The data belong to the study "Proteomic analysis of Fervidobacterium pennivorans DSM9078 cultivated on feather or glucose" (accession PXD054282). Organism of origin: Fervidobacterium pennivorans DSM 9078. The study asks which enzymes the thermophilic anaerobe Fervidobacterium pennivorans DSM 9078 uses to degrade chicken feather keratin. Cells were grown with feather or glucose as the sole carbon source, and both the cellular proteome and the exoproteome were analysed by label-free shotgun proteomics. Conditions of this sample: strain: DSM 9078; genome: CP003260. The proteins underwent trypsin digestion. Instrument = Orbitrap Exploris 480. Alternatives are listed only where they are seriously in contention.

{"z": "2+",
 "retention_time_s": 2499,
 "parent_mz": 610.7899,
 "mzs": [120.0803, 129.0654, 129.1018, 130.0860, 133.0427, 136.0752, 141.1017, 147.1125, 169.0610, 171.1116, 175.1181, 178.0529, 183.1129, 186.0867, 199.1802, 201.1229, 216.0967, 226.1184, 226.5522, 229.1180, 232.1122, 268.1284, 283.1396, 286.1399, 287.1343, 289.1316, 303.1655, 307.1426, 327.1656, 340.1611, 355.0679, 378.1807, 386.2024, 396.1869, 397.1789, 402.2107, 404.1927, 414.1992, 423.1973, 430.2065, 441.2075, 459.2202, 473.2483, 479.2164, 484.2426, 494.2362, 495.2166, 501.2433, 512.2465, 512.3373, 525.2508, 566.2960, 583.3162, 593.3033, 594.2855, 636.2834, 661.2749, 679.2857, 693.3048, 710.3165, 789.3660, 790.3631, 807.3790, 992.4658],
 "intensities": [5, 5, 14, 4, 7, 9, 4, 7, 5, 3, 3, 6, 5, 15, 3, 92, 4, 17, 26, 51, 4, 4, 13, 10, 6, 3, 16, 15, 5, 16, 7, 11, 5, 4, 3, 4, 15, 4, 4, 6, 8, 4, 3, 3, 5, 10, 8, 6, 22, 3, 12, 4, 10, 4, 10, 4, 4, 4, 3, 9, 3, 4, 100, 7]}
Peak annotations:
y1	147.1125
y2	307.1426
y3	378.1807
y4	525.2508
y7	807.3790
y7(2+)	404.1927
y9	992.4658
b2	229.1180
b3	286.1399
b4	414.1992
y1-H2O	129.1018
y1-NH3	130.0860
y2-H2O	289.1316
y5-NH3	636.2834
y6-NH3	693.3048
y7-NH3	790.3631
b3-H2O	268.1284
b4-H2O	396.1869
a2	201.1229
a4	386.2024
internal-LG	171.1116
internal-GQ	186.0867
internal-QP	226.1184
internal-GQP	283.1396
internal-GQPG	340.1611
internal-PGQF	430.2065
internal-PGQFA	501.2433
internal-PGQFAC(+57.02)	661.2749
F immonium	120.0803
C(cam) immonium	133.0427
Peptide matches:
1) DLGQPGQFAC(+57.02)K	0.99
PTMs: carbamidomethylation on C10; Monoisotopic mass: 1219.5656 Da; Precursor mass error: -0.3 ppm; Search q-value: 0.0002; Protein's organism: Fervidobacterium pennivorans; Neutral mass: 1219.565 Da